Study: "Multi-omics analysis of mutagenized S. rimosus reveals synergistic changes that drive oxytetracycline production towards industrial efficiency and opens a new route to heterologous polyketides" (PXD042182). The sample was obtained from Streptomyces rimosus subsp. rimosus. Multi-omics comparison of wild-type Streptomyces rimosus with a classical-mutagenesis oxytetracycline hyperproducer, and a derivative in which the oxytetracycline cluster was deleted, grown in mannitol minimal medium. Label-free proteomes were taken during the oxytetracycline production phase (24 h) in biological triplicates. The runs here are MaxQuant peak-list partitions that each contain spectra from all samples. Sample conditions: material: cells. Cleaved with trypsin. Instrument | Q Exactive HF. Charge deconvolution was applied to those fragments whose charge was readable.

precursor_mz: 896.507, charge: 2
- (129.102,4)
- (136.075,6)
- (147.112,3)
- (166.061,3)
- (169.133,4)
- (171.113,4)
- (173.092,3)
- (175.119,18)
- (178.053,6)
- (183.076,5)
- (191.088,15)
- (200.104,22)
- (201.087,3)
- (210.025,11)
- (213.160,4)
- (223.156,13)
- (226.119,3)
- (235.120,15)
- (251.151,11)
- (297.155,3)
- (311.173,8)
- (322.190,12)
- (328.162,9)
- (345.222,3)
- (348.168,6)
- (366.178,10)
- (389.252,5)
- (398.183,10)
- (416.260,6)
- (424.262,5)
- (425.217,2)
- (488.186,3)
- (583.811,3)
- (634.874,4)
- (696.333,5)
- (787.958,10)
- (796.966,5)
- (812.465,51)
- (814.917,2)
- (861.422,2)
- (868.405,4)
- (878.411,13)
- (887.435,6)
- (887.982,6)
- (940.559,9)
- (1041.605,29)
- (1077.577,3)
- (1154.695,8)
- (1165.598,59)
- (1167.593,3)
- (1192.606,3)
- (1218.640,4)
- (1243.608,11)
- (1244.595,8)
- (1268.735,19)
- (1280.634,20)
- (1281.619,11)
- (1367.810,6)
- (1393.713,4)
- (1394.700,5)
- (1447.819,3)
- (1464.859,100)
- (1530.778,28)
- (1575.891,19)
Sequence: AQQPVNLTKPVAEAGIR
Conf.: 0.99
Molecular formula: C78H134N24O24; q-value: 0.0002; Measured neutral mass: 1790.999 Da; Order not shown by the fragments: A1-Q2, P10-E13, G15-I16
Ions assigned: internal-VA = 171.113, internal-AE-CO = 173.092, y1 = 175.119, b2-NH3 = 183.076, b2 = 200.104, internal-AE = 201.087, internal-QP = 226.119, internal-PVN = 311.173, b3 = 328.162, y3 = 345.222, y4 = 416.260, b4 = 425.217, y12++ = 634.874, y15-H2O++ = 787.958, y15++ = 796.966, y8 = 812.465, prec-NH3++ = 887.982, y9 = 940.559, y10 = 1041.605, y11 = 1154.695, y12 = 1268.735, y13 = 1367.810, y14-NH3 = 1447.819, y14 = 1464.859, y15-NH3 = 1575.891